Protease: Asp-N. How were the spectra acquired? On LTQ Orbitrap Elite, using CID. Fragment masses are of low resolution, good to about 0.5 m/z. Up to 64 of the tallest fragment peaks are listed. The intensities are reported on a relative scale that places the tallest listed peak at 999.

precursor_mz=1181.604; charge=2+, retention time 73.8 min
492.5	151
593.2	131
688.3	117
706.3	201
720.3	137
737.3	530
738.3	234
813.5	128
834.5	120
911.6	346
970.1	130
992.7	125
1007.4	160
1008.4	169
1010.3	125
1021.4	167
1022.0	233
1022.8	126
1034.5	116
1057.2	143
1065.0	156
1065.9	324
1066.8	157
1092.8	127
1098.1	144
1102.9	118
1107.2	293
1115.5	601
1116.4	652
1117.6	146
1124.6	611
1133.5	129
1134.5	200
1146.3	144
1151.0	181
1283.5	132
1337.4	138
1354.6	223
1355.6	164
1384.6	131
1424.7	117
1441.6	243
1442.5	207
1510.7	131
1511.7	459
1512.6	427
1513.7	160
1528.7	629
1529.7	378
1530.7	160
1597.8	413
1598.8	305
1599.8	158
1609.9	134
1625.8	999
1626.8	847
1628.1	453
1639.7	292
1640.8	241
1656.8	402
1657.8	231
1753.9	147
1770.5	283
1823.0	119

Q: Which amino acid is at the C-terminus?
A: Asparagine, written N.

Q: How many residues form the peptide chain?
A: Residues: 21.

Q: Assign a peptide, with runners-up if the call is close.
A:
  DVKSYIKSSGYRQIPVGYSTN: 0.99

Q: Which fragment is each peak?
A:
1625.8,b14
1626.8,b14 M+1
1528.7,y14
1115.5,b20(2+)
737.3,y7
1511.7,y14-NH3
1656.8,y15
1529.7,y14 M+1
911.6,b16(2+)
1639.7,y15-NH3
1441.6,y13
1640.8,y15-NH3 M+1
738.3,y7 M+1
1657.8,y15 M+1
1354.6,y12
1442.5,y13 M+1
706.3,b6
1134.5,y10
1008.4,b9
1355.6,y12 M+1
1065.0,b19(2+)
720.3,y7-NH3
1384.6,b12
593.2,b5
813.5,b14(2+)
834.5,b7
688.3,b6-H2O

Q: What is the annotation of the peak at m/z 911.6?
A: Identity of m/z 911.6: b16(2+) - the first 16 residues (DVKSYIKSSGYRQIPV), charge 2+.